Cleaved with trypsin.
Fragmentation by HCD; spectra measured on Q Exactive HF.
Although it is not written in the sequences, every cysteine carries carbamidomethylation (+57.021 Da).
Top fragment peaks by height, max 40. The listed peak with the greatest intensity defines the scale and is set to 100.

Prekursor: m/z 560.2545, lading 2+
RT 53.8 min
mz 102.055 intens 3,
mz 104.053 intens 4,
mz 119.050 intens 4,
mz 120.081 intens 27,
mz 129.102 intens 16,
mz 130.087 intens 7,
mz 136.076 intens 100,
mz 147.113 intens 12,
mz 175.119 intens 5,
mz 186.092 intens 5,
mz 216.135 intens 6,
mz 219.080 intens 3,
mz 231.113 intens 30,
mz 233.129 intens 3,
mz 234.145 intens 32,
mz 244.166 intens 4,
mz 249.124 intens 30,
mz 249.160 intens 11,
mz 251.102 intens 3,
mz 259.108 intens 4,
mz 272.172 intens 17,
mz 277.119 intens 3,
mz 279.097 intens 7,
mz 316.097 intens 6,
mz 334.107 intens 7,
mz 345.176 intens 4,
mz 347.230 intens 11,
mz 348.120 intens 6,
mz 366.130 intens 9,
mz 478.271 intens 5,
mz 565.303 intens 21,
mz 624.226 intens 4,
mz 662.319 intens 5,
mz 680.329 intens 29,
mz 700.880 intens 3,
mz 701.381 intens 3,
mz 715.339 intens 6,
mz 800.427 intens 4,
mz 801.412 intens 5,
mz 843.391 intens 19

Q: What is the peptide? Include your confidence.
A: EFYDSMISK, 99%

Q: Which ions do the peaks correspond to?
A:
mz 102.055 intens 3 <a_1>,
mz 104.053 intens 4 <immonium M>,
mz 119.050 intens 4 <?>,
mz 120.081 intens 27 <immonium F>,
mz 129.102 intens 16 <y_1-H2O>,
mz 130.087 intens 7 <y_1-NH3>,
mz 136.076 intens 100 <immonium Y>,
mz 147.113 intens 12 <y_1>,
mz 175.119 intens 5 <?>,
mz 186.092 intens 5 <?>,
mz 216.135 intens 6 <y_2-H2O>,
mz 219.080 intens 3 <int(SM)>,
mz 231.113 intens 30 <?>,
mz 233.129 intens 3 <?>,
mz 234.145 intens 32 <y_2>,
mz 244.166 intens 4 <?>,
mz 249.124 intens 30 <a_2>,
mz 249.160 intens 11 <?>,
mz 251.102 intens 3 <int(YD-CO)>,
mz 259.108 intens 4 <b_2-H2O>,
mz 272.172 intens 17 <?>,
mz 277.119 intens 3 <b_2>,
mz 279.097 intens 7 <int(YD)>,
mz 316.097 intens 6 <int(DSM-H2O)>,
mz 334.107 intens 7 <int(DSM)>,
mz 345.176 intens 4 <?>,
mz 347.230 intens 11 <y_3>,
mz 348.120 intens 6 <int(YDS-H2O)>,
mz 366.130 intens 9 <int(YDS)>,
mz 478.271 intens 5 <y_4>,
mz 565.303 intens 21 <y_5>,
mz 624.226 intens 4 <b_5-H2O>,
mz 662.319 intens 5 <y_6-H2O>,
mz 680.329 intens 29 <y_6>,
mz 700.880 intens 3 <?>,
mz 701.381 intens 3 <?>,
mz 715.339 intens 6 <?>,
mz 800.427 intens 4 <?>,
mz 801.412 intens 5 <?>,
mz 843.391 intens 19 <y_7>